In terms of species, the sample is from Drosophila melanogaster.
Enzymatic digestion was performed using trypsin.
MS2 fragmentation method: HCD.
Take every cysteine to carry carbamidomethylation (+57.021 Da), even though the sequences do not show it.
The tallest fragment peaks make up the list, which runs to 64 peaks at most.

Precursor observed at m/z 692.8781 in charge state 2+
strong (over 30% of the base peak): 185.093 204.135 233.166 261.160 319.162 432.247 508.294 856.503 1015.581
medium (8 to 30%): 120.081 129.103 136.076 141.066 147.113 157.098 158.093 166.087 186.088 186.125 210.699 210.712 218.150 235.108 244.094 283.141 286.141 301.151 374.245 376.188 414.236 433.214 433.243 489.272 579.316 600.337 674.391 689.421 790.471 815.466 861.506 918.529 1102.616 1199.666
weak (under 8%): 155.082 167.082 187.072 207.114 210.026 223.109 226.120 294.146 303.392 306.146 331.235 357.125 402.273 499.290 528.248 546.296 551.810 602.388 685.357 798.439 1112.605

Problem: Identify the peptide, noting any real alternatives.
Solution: NAPSPGATSSLAIAK (prob. 0.99)

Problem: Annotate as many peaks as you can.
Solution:
| m/z | ion |
|---|---|
| 147.11 | y1 |
| 218.15 | y2 |
| 331.24 | y3 |
| 402.27 | y4 |
| 602.39 | y6 |
| 689.42 | y7 |
| 790.47 | y8 |
| 861.51 | y9 |
| 918.53 | y10 |
| 1015.58 | y11 |
| 508.29 | y11(2+) |
| 1102.62 | y12 |
| 551.81 | y12(2+) |
| 1199.67 | y13 |
| 600.34 | y13(2+) |
| 186.09 | b2 |
| 283.14 | b3 |
| 129.10 | y1-H2O |
| 499.29 | y11-H2O(2+) |
| 158.09 | a2 |
| 226.12 | internal PGA |